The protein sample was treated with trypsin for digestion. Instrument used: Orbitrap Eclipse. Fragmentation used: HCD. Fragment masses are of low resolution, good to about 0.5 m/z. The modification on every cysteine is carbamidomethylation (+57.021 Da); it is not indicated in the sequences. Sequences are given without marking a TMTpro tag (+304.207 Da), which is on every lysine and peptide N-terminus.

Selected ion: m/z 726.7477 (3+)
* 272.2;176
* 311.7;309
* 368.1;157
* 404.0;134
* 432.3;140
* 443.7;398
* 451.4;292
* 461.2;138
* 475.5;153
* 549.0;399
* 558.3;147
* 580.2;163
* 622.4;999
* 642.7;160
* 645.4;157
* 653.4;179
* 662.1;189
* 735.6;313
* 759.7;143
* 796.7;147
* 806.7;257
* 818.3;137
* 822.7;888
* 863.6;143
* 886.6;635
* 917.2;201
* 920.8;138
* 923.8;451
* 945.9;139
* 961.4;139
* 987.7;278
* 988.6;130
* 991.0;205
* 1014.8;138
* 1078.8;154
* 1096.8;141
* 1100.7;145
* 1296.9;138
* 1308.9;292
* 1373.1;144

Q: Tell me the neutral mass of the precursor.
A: The neutral mass is 2177.221 Da, from (m/z − 1.00728) × 3.

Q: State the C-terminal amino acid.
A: Arginine (R).

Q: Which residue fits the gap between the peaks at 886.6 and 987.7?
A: Measured gap 101.1 versus residue mass 101.0: a match to threonine (T).

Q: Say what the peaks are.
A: 642.7 y5, 886.6 y7, 443.7 y7^2, 987.7 y8, 1100.7 y9, 1373.1 y13, 475.5 b2, 622.4 b3, 735.6 b4, 806.7 b5, 404.0 b5^2, 863.6 b6, 920.8 b7, 1078.8 b9, 988.6 y8+i

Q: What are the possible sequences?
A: {"LGM[Oxidation]IAGGTGITPM[Oxidation]LQLIR": "very high, 99%"}

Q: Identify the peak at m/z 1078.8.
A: At m/z 1078.8 the ion is b9, which denotes the first 9 residues (LGMIAGGTG), charge 1+.

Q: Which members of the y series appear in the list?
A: y5, y7, y8, y9 and y13.

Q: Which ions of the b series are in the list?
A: b2, b3, b4, b5, b6, b7 and b9.

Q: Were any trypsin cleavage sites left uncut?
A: None were missed.